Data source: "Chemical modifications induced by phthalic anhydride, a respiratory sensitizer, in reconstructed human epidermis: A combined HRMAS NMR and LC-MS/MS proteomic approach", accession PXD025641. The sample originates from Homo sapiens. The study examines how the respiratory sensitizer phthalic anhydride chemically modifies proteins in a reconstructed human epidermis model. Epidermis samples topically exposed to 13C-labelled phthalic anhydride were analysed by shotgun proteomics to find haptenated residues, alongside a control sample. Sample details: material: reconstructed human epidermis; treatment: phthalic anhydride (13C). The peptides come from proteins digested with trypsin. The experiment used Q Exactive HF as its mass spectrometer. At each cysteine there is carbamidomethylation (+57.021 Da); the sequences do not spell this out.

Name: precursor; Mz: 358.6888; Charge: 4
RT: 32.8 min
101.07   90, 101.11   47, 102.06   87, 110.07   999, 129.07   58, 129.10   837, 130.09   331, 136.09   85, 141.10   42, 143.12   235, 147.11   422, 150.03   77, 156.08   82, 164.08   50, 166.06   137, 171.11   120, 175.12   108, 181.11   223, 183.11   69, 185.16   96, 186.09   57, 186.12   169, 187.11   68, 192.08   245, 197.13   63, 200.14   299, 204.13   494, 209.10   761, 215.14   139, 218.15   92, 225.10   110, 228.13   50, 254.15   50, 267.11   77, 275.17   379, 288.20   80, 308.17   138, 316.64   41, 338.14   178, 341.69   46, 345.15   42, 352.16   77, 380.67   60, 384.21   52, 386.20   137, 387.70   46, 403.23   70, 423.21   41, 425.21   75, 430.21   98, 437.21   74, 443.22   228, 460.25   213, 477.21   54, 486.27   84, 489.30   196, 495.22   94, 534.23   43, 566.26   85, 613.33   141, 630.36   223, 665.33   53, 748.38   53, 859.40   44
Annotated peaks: y1 at 147.11; y2 at 204.13; y3 at 275.17; y4 at 403.23; y5 at 460.25; y7 at 630.36; y8^2 at 384.21; b2 at 171.11; b3 at 308.17; b4 at 437.21; b6 at 665.33; b8 at 859.40; b8^2 at 430.21; y1-H2O at 129.10; y1-NH3 at 130.09; y2-H2O at 186.12; y2-NH3 at 187.11; y4-NH3 at 386.20; y5-NH3 at 443.22; y7-NH3 at 613.33; a2 at 143.12; AG internal at 129.07; AH-CO internal at 181.11; GQ internal at 186.09; AH internal at 209.10; GIG internal at 228.13; HE internal at 267.11; AHE internal at 338.14; HEIN(+0.98) internal at 495.22; imm(Q) at 101.07; imm(K) at 101.11; imm(E) at 102.06; imm(H) at 110.07
Proposed peptide: VAHEIN(+0.98)HGIGQAGK
Certainty: very likely, 95%
Mods: deamidation on N6; Chemical formula: C61H98N20O20; Share of listed intensity explained: 72%; Protein match: Suprabasin (SBSN, Q6UWP8); Position in protein: 97-110; Species: Homo sapiens; Observed mass: 1430.726 Da